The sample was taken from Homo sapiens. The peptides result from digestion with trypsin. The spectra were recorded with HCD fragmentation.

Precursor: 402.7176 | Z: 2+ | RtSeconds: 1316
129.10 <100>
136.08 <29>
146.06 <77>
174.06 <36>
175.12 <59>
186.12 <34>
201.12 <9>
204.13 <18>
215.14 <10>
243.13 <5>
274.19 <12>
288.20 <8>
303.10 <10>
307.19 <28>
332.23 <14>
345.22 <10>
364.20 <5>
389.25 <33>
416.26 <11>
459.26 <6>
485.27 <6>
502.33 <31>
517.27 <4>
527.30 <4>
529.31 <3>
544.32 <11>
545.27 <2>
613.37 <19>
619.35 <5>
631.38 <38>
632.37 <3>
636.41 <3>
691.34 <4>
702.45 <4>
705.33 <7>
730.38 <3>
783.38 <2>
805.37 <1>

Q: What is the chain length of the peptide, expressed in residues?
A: Peptide length = 7 residues.

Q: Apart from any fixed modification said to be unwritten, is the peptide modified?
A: Yep: acetylation on the N-terminus.

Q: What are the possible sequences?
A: [Acetyl]-MELGKGK
ID confidence: confident, 99%

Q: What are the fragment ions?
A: y1-H2O = 129.10; a1 = 146.06; b1 = 174.06; y2-H2O = 186.12; y2 = 204.13; int. EL-CO = 215.14; int. EL = 243.13; b2 = 303.10; y6-H2O(2+) = 307.19; y3 = 332.23; y4 = 389.25; y5 = 502.33; y6-H2O = 613.37; y6 = 631.38

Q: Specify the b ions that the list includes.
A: b1 and b2.

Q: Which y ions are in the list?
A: y2, y3, y4, y5 and y6.

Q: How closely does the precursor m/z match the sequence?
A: Computed m/z 402.7178, giving -0.6 ppm error.

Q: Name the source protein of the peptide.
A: WD repeat and coiled-coil-containing protein (WDCP, Q9H6R7), residues 1 to 7.